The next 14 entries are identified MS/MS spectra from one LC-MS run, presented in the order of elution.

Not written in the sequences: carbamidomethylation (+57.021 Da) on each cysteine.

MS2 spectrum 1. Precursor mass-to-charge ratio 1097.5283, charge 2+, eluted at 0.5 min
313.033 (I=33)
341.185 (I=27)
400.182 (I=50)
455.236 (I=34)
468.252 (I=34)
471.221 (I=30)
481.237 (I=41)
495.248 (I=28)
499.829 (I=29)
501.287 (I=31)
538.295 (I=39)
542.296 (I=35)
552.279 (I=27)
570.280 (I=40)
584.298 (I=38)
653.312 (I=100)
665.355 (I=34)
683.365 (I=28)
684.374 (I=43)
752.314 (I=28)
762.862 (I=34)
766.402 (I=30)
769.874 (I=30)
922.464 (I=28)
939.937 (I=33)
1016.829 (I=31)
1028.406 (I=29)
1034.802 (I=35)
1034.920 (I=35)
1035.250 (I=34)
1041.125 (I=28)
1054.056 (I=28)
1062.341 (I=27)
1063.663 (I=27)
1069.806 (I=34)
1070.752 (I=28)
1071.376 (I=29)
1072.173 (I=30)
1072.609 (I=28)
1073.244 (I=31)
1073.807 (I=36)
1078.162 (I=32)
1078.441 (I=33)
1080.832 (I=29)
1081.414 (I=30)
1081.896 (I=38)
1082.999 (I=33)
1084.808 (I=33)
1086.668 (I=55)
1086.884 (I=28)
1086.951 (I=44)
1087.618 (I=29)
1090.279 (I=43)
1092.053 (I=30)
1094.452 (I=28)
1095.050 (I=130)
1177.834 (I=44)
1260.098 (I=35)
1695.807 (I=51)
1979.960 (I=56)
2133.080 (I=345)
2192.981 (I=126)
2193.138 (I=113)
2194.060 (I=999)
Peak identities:
* 2194.060 = precursor
* 653.312 = y5
* 1979.960 = y19
* 1695.807 = y15
* 400.182 = b5
* 481.237 = b6-H2O
* 570.280 = b7
* 538.295 = y4
* 542.296 = a7
* 665.355 = b8-H2O
* 766.402 = y6
* 683.365 = b8
* 552.279 = b7-H2O
Best candidate: VDGAGVALDMDLDGVIDLYDK
Chance of being right: 90%
Chemical formula: C95H152N22O35S | Intensity explained: 41% | Measured neutral mass: 2193.042 Da

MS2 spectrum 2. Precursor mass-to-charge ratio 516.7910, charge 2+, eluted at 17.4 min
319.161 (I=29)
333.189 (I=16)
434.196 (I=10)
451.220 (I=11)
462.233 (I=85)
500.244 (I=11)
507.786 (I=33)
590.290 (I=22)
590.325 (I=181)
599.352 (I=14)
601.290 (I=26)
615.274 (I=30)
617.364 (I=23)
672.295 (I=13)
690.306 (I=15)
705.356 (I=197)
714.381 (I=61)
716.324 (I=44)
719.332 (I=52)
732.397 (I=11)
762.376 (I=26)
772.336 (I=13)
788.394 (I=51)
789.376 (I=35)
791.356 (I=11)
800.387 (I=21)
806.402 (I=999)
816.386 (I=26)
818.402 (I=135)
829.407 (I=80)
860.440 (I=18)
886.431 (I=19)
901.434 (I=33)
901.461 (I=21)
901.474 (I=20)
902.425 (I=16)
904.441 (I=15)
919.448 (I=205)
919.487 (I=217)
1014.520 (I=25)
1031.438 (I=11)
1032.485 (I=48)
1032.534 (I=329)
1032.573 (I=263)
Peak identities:
* 806.402 = y7
* 1032.573 = precursor
* 919.487 = y8
* 705.356 = y6
* 590.325 = y5
* 462.233 = y4
* 788.394 = y7-H2O
* 789.376 = y7-NH3
* 507.786 = precursor-H2O²⁺
* 901.474 = y8-H2O
* 333.189 = y3
Best candidate: IITDKETGR
Chance of being right: 99%
Chemical formula: C43H77N13O16 | Intensity explained: 60% | Species: Chryseobacterium nematophagum | Measured neutral mass: 1031.567 Da

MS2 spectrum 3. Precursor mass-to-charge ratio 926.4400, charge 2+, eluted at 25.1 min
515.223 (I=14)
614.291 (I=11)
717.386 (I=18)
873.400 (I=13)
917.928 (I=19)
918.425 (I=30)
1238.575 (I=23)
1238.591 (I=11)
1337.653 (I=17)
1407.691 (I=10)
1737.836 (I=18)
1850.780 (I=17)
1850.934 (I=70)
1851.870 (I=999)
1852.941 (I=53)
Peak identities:
* 1851.870 = precursor
* 918.425 = precursor-NH3²⁺ isotope
* 917.928 = precursor-NH3²⁺
* 1737.836 = y15
* 717.386 = y6
* 1337.653 = y11
* 515.223 = b5
* 873.400 = b8
* 1238.591 = y10
* 614.291 = b6
Best candidate: NSQNAVCVFDKQEGQK
Chance of being right: 90%
Chemical formula: C76H122N24O28S | Intensity explained: 87% | Species: Chryseobacterium nematophagum | Measured neutral mass: 1850.865 Da

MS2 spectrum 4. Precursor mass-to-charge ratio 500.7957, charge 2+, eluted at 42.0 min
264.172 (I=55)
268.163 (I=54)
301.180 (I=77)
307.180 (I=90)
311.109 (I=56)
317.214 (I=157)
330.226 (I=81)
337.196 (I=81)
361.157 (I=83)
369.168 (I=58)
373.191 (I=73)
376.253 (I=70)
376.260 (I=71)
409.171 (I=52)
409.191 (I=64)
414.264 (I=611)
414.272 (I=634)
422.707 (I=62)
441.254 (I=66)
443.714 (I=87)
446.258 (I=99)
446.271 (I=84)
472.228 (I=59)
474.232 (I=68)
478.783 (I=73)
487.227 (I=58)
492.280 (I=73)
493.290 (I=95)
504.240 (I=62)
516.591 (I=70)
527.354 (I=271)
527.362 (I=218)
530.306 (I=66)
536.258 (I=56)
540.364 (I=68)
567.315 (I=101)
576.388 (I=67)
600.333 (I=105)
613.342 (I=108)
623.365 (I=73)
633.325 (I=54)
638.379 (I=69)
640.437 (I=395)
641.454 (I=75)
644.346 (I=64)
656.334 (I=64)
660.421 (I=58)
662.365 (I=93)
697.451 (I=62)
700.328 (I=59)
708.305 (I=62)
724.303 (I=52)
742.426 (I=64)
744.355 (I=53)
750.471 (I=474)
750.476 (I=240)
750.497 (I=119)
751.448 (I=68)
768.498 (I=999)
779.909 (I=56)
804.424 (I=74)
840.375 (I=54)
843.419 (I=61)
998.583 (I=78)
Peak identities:
* 768.498 = y7
* 414.272 = y4
* 640.437 = y6
* 527.354 = y5
* 317.214 = y3
* 361.157 = b3
* 373.191 = MQL internal
* 492.280 = precursor-NH3²⁺
* 474.232 = b4
* 268.163 = LPG internal
Best candidate: TMQLLPGIK
Chance of being right: 99%
Chemical formula: C45H81N11O12S | Intensity explained: 36% | Measured neutral mass: 999.577 Da

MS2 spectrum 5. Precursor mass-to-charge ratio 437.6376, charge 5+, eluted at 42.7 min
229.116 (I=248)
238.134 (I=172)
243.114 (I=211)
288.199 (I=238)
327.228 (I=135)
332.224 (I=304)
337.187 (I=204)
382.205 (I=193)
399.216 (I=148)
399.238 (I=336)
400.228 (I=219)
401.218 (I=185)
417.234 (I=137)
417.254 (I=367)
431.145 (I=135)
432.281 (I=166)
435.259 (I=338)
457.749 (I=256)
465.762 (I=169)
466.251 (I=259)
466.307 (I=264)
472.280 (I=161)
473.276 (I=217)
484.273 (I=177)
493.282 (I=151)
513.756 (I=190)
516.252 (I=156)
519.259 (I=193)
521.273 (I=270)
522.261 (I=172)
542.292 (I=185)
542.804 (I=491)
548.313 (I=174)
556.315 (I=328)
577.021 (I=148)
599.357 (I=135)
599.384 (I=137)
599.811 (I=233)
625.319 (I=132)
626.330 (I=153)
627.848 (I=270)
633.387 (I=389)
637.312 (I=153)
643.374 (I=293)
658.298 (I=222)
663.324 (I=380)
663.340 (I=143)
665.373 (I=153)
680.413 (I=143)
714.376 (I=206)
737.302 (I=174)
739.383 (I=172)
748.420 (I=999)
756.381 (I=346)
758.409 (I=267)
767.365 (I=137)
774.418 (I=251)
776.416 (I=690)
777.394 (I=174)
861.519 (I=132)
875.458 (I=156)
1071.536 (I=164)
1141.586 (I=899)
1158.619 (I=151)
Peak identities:
* 748.420 = a6
* 1141.586 = y10-NH3
* 776.416 = b6
* 417.254 = y3
* 399.238 = y3-H2O
* 521.273 = y9-H2O²⁺
* 627.848 = b10²⁺
* 758.409 = b6-H2O
* 774.418 = y6
* 229.116 = b2
* 288.199 = y2
* 400.228 = y3-NH3
* 465.762 = y8²⁺
* 875.458 = b15-H2O²⁺
* 1158.619 = y10
Best candidate: IDFRPFIHVEGVDNKELR
Chance of being right: 90%
Chemical formula: C99H154N28O28 | Intensity explained: 36% | Species: Chryseobacterium nematophagum | Measured neutral mass: 2183.152 Da

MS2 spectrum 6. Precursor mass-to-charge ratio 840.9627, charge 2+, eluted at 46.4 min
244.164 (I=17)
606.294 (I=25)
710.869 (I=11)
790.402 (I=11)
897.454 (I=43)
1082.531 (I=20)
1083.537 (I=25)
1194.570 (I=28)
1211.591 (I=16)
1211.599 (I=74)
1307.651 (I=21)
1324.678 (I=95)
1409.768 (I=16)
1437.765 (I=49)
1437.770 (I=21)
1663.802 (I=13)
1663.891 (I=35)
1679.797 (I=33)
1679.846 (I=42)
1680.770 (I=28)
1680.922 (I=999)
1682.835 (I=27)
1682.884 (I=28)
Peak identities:
* 1680.922 = precursor
* 1324.678 = b11
* 1437.765 = b12
* 897.454 = b8
* 1194.570 = b10-NH3
* 606.294 = b10²⁺
* 1083.537 = b9
* 1307.651 = b11-NH3
* 244.164 = y2
* 1211.591 = b10
* 1409.768 = y12
* 710.869 = b12-NH3²⁺
Best candidate: RDVNLNNAWQLIPK
Chance of being right: 90%
Chemical formula: C75H121N23O21 | Intensity explained: 80% | Species: Chryseobacterium nematophagum | Measured neutral mass: 1679.911 Da

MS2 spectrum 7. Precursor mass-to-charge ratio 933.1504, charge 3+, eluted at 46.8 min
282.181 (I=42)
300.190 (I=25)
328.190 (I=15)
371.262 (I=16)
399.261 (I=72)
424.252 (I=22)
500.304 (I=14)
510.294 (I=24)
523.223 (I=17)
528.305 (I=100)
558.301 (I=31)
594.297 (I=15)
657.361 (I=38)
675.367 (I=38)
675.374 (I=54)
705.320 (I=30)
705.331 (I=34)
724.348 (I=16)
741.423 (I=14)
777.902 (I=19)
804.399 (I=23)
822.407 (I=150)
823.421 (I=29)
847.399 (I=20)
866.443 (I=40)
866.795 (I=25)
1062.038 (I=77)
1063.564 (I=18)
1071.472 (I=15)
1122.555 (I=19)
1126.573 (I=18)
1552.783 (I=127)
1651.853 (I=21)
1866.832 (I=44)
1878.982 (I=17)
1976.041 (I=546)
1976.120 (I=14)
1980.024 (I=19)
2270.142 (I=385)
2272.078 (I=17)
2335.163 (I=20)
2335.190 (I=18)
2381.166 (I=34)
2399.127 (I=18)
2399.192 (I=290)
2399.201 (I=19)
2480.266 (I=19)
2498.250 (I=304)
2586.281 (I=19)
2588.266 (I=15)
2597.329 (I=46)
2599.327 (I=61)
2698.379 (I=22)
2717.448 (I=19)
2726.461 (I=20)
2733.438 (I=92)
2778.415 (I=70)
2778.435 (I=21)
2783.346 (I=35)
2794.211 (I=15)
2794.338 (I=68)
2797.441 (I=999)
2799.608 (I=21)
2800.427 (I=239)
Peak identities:
* 2797.441 = precursor
* 1976.041 = y17
* 2270.142 = y19
* 2498.250 = y21
* 2399.192 = y20
* 822.407 = b7
* 1552.783 = y13
* 528.305 = b5
* 1062.038 = y18²⁺
* 399.261 = b4
* 675.374 = b6
* 2597.329 = y22
* 282.181 = b3-H2O
* 866.443 = y22³⁺
* 657.361 = b6-H2O
* 2381.166 = y20-H2O
* 300.190 = b3
* 510.294 = b5-H2O
* 804.399 = b7-H2O
* 2698.379 = y23
* 1651.853 = y14
* 2480.266 = y21-H2O
* 1126.573 = y19-H2O²⁺
* 2335.190 = y20-CH4SO
* 1878.982 = y16
* 523.223 = VEFM(ox) internal
* 328.190 = VVE internal
* 741.423 = y6
Best candidate: VTVVEFM(ox)PNIVPVEDEEISKHLEK
Chance of being right: 90%
Chemical formula: C125H201N29O41S | Intensity explained: 75% | Species: Chryseobacterium nematophagum | Measured neutral mass: 2796.429 Da

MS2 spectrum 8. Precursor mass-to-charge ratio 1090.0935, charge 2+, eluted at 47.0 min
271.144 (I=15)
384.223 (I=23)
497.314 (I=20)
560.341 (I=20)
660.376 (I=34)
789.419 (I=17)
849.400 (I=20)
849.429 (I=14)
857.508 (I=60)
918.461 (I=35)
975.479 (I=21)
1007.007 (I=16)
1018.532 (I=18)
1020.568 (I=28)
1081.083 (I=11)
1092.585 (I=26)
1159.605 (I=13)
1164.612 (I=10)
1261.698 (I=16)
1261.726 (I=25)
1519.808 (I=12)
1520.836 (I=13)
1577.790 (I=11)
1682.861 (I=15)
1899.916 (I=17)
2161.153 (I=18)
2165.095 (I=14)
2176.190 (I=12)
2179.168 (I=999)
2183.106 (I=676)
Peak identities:
* 2179.168 = precursor
* 857.508 = y8
* 918.461 = b8
* 660.376 = b6
* 1020.568 = y9
* 1261.726 = y12
* 384.223 = b4
* 975.479 = b9
* 560.341 = y5
* 497.314 = b5
* 789.419 = b7
* 1682.861 = y15
* 271.144 = b3
* 1159.605 = b11
* 1519.808 = y14
* 1081.083 = precursor-H2O²⁺
Best candidate: AAQILYEEGIAYPSLLGDKK
Chance of being right: 99%
Chemical formula: C100H159N23O31 | Intensity explained: 61% | Measured neutral mass: 2178.172 Da

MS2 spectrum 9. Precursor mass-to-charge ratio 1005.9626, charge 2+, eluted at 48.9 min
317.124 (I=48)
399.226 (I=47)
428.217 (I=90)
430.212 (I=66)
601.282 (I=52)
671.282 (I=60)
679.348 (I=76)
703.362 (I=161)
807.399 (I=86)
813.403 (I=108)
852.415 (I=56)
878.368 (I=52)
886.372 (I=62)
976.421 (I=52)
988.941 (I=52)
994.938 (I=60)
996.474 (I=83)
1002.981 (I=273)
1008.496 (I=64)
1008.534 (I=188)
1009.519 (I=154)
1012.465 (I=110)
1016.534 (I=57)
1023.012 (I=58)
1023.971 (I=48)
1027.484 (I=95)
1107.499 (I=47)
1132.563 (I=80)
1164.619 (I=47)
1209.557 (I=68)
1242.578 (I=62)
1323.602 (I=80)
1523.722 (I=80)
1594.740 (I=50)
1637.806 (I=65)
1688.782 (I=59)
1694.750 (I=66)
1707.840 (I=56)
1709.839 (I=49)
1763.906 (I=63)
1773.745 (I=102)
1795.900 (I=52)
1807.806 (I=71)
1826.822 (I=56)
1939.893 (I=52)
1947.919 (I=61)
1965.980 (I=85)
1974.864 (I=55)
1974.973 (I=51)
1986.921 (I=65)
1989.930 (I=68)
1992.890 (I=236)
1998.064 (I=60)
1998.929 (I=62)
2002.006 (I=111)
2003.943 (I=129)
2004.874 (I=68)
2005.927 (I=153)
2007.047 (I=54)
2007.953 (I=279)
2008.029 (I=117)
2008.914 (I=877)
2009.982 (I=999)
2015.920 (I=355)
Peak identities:
* 807.399 = y6
* 1323.602 = y10
* 679.348 = y5
* 1807.806 = y15-H2O
* 1209.557 = y9
* 1694.750 = y14
* 430.212 = b4
* 886.372 = b9-NH3
* 671.282 = b7-NH3
* 601.282 = b6
* 1939.893 = y16
* 317.124 = b3
Best candidate: ANMLGNSNTDWQDEIFR
Chance of being right: 90%
Chemical formula: C85H127N25O30S | Intensity explained: 11% | Measured neutral mass: 2009.911 Da

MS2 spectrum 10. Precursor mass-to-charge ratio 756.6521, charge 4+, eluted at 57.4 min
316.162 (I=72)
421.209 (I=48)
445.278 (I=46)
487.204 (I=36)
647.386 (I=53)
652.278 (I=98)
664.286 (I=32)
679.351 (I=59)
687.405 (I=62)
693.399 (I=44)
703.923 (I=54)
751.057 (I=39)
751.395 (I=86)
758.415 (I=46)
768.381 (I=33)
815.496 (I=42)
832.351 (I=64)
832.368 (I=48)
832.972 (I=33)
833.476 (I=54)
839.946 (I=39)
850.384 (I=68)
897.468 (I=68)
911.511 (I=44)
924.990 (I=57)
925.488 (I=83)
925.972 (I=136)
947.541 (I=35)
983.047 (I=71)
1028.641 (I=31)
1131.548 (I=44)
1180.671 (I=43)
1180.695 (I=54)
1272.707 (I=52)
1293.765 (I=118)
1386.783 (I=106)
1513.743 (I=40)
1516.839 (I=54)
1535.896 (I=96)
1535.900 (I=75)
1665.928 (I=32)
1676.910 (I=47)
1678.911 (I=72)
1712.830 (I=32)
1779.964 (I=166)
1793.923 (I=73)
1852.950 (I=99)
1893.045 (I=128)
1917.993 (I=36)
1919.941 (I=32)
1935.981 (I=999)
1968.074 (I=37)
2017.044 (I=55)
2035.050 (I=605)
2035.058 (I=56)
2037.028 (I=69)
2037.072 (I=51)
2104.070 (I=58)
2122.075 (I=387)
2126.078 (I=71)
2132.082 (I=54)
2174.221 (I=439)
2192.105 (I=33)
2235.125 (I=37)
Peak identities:
* 2174.221 = y19
* 1779.964 = y15
* 1893.045 = y16
* 1293.765 = y11
* 652.278 = b5
* 1535.896 = y13
* 850.384 = b7
* 833.476 = y14²⁺ isotope
* 703.923 = y12²⁺
* 647.386 = y11²⁺
* 832.368 = b7-H2O
* 911.511 = y7
* 1131.548 = b10
* 1180.671 = y10
* 487.204 = LDEE internal
* 832.972 = y14²⁺
* 1712.830 = b15-H2O
Best candidate: LCYNTPTPIALDEELIGVIHLDDKKR
Chance of being right: 90%
Chemical formula: C134H219N35O42S | Intensity explained: 26% | Measured neutral mass: 3022.579 Da

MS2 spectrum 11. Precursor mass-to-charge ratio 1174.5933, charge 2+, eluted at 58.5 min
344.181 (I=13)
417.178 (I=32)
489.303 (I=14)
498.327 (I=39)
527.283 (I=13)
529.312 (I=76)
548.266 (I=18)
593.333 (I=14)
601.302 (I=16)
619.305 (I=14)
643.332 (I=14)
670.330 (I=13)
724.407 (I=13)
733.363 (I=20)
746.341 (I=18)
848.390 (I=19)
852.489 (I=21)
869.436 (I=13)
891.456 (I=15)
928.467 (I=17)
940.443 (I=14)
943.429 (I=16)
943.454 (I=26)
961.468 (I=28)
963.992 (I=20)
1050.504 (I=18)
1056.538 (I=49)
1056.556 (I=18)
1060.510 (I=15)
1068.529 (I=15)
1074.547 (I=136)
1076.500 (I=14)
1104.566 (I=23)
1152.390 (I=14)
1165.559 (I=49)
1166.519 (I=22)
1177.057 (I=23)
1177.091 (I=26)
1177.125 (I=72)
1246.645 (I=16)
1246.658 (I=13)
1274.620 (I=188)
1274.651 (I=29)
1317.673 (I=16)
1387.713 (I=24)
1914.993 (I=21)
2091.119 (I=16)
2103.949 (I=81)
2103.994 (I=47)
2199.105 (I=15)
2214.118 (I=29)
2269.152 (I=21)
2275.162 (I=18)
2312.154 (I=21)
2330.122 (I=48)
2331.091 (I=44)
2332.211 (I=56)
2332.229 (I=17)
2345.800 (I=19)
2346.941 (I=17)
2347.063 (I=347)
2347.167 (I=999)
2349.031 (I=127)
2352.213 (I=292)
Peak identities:
* 1274.620 = y11
* 1074.547 = b10
* 529.312 = y5
* 1056.538 = b10-H2O
* 1165.559 = precursor-H2O²⁺
* 417.178 = b4-H2O
* 961.468 = b9
* 943.454 = b9-H2O
* 1387.713 = y12
* 733.363 = b7
* 848.390 = b8
* 548.266 = b5
* 601.302 = b6-H2O
* 619.305 = b6
* 1076.500 = y9
Best candidate: M(ox)SSILANDLIPTWEMTPSVAR
Chance of being right: 90%
Chemical formula: C102H166N26O33S2 | Intensity explained: 20% | Species: Chryseobacterium nematophagum | Measured neutral mass: 2347.172 Da

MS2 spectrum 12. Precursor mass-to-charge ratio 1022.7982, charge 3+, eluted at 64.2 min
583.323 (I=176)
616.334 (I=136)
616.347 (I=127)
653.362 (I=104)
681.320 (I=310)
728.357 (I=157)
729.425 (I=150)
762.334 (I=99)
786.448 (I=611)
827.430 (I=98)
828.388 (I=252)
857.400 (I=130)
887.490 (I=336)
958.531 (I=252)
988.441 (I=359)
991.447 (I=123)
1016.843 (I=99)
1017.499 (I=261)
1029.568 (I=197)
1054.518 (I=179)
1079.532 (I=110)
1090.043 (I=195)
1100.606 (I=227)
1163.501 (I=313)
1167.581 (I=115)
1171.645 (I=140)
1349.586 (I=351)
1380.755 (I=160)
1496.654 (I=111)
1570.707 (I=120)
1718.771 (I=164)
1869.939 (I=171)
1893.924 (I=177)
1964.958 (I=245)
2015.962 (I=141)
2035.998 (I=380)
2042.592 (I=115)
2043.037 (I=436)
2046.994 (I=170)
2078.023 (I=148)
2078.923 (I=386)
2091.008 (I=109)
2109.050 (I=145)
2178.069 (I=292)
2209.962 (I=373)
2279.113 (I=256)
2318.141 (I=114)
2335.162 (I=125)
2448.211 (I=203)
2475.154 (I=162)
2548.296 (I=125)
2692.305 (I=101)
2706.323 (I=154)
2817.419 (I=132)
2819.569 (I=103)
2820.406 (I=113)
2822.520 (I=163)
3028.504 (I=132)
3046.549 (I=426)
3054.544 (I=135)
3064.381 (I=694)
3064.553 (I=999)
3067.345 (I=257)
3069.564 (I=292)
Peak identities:
* 2078.923 = y17
* 2209.962 = y18
* 988.441 = b10
* 1349.586 = y11
* 1163.501 = y10
* 681.320 = y6
* 828.388 = y7
* 728.357 = b8
* 857.400 = b9
* 991.447 = y8
* 1570.707 = b15
* 1496.654 = y12
Best candidate: GLSEGGNIEMPIEDQFWGDYFGSFQDK
Chance of being right: 90%
Chemical formula: C138H192N32O46S | Intensity explained: 21% | Species: Chryseobacterium nematophagum | Measured neutral mass: 3065.373 Da

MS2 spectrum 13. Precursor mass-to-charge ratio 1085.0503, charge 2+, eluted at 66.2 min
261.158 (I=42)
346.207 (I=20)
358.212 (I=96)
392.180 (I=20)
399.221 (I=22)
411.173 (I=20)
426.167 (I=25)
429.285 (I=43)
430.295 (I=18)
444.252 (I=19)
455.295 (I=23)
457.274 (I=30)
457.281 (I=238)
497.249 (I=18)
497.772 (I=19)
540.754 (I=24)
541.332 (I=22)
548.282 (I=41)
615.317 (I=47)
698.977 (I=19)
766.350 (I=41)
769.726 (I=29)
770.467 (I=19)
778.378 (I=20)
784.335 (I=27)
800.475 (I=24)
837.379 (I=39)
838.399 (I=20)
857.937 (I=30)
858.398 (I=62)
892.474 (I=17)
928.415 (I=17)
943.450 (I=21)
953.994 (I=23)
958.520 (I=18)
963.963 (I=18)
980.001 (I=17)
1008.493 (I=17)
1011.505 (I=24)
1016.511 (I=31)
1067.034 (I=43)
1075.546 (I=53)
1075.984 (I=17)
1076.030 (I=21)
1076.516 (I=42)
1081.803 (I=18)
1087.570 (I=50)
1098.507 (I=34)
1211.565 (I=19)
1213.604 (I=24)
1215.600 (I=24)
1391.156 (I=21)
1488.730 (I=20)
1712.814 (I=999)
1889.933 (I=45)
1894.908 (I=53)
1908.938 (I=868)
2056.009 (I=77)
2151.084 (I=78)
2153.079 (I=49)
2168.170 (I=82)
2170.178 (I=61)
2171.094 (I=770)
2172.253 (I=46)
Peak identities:
* 1712.814 = y15
* 1908.938 = y17
* 457.281 = b4
* 358.212 = b3
* 2056.009 = y18
* 615.317 = PGAFEL internal
* 429.285 = a4
* 261.158 = b2
* 1076.516 = precursor-NH3²⁺
* 548.282 = y4
* 766.350 = y6
* 837.379 = y7
* 1098.507 = y9
* 540.754 = y9-H2O²⁺
* 1076.030 = precursor-H2O²⁺
* 958.520 = b9
Best candidate: LFPVPGAFELNFASMQLCK
Chance of being right: 99%
Chemical formula: C101H153N23O26S2 | Intensity explained: 55% | Species: Chryseobacterium nematophagum | Measured neutral mass: 2168.086 Da

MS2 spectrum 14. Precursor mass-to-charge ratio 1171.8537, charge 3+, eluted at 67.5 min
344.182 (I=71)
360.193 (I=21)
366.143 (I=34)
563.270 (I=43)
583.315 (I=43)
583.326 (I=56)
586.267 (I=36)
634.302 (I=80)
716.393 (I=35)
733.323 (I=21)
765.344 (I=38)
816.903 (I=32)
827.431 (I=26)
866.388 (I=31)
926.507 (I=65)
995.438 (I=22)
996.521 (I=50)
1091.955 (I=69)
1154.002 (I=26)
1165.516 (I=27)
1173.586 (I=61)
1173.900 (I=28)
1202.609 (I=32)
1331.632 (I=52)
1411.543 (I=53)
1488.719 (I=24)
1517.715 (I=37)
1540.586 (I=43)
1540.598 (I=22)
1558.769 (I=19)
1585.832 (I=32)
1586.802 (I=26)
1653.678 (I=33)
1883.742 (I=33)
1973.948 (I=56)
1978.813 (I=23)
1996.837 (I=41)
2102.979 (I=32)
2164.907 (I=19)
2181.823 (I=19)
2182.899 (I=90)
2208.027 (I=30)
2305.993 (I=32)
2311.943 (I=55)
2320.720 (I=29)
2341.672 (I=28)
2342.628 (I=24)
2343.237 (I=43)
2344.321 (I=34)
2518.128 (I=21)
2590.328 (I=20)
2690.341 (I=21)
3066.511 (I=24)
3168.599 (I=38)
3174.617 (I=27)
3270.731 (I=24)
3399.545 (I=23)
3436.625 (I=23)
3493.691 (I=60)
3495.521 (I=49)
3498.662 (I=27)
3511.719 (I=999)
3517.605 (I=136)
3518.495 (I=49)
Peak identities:
* 2182.899 = y19
* 634.302 = y6
* 1091.955 = y19²⁺
* 1973.948 = b16
* 2311.943 = y20
* 1411.543 = y13
* 1331.632 = b11
* 563.270 = y5
* 1996.837 = y18
* 765.344 = y7
* 1517.715 = b12
* 716.393 = b6
* 1883.742 = y17
* 1653.678 = y15
* 1202.609 = b10
* 2102.979 = b17
* 866.388 = y8
* 827.431 = b7-H2O
* 1978.813 = y18-H2O
* 1540.598 = y14
* 995.438 = y9
* 2164.907 = y19-H2O
Best candidate: FILNVEEEEVEWLDDLEGDDEETMADEATK
Chance of being right: 90%
Chemical formula: C150H225N33O62S | Intensity explained: 27% | Species: Chryseobacterium nematophagum | Measured neutral mass: 3512.539 Da

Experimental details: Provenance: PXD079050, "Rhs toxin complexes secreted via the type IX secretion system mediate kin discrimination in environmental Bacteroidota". The biological source of the sample is Chryseobacterium nematophagum. The sample: material: culture supernatant (secreted proteins); time: overnight culture; extract: TCA precipitation. Peptides were generated by digestion with trypsin. Instrument: timsTOF HT.